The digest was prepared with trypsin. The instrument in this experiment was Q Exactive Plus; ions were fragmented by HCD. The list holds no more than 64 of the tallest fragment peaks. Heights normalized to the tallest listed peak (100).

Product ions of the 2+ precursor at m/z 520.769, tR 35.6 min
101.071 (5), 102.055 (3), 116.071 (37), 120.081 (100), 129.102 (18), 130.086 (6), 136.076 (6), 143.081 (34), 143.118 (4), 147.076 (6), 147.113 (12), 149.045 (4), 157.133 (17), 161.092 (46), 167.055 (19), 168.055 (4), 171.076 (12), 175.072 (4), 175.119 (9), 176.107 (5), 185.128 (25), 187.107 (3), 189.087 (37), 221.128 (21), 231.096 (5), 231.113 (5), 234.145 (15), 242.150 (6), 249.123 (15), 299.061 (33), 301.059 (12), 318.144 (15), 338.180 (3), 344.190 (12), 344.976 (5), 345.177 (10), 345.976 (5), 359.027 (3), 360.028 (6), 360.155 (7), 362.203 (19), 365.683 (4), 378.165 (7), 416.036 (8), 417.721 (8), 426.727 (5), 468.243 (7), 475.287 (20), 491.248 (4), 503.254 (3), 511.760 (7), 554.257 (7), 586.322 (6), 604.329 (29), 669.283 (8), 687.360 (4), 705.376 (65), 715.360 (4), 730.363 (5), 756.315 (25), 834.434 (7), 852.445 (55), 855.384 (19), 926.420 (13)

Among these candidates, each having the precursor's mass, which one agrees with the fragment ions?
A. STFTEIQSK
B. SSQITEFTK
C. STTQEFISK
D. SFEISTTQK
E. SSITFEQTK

A, STFTEIQSK. A count of matched b and y ions gives 9 for A, 2 for B, 5 for C, 1 for D and 2 for E.

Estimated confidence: very high, 99%
Fragment matches: 101.071 -> imm Q; 102.055 -> imm E; 120.081 -> imm F; 129.102 -> y1-H2O; 130.086 -> y1-NH3; 147.113 -> y1; 161.092 -> a2; 171.076 -> b2-H2O; 189.087 -> b2; 221.128 -> int TF-CO; 231.096 -> int TE; 231.113 -> int TF-H2O; 234.145 -> y2; 242.150 -> int IQ; 249.123 -> int TF; 318.144 -> b3-H2O; 344.190 -> y3-H2O; 345.177 -> y3-NH3; 360.155 -> int FTE-H2O; 362.203 -> y3; 378.165 -> int FTE; 417.721 -> y7-H2O++; 426.727 -> y7++; 468.243 -> y8-H2O++; 475.287 -> y4; 491.248 -> int FTEI; 511.760 -> p-H2O++; 586.322 -> y5-H2O; 604.329 -> y5; 687.360 -> y6-H2O; 705.376 -> y6; 834.434 -> y7-H2O; 852.445 -> y7
Likely interfering peptide: IAVSDSEYR [z=2] - 175.119 -> y1; 185.128 -> b2; 338.180 -> y2; 554.257 -> y4; 669.283 -> y5; 756.315 -> y6; 855.384 -> y7; 926.420 -> y8